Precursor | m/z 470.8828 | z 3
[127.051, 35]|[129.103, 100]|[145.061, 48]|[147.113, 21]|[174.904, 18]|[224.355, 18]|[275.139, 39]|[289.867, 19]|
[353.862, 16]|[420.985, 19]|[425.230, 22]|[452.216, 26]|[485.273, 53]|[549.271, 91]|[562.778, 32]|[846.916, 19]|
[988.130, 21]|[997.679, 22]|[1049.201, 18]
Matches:
- DGNM[Oxidation]QTAKPSAM[Oxidation]K - 90%
Modifications: oxidation on M4 and oxidation on M12
Calculated monoisotopic mass: 1409.6279 Da
Mass error: -0.9 ppm
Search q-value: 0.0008
Observed mass: 1409.627 Da
What each peak is: y1-H2O+ (129.103) | a2+ (145.061) | y1+ (147.113) | y5++ (275.139) | y8++ (425.230) | y4+ (452.216) | y5-CH4SO+ (485.273) | y5+ (549.271) | y10++ (562.778)

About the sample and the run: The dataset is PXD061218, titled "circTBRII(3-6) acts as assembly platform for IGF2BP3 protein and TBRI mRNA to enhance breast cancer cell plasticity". The biological source of the sample is Homo sapiens. Sample details: strain: MDA-MB-231; material: cell lysate; extract: RNA pull-down with biotinylated antisense probe, on-bead tryptic digest. Protein cleavage by trypsin. Acquisition details: instrument Orbitrap Exploris 480, fragmentation HCD.